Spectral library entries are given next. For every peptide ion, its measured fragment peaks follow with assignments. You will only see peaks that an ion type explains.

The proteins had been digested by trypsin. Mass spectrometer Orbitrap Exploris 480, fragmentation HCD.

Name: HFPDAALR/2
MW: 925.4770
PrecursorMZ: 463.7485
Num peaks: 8
110.072 45 immonium H
175.120 16 y1
257.141 61 a2
285.136 44 b2
430.281 25 y4
545.311 8 y5
642.361 100 y6
789.432 20 y7
Reliability: very strong, 99%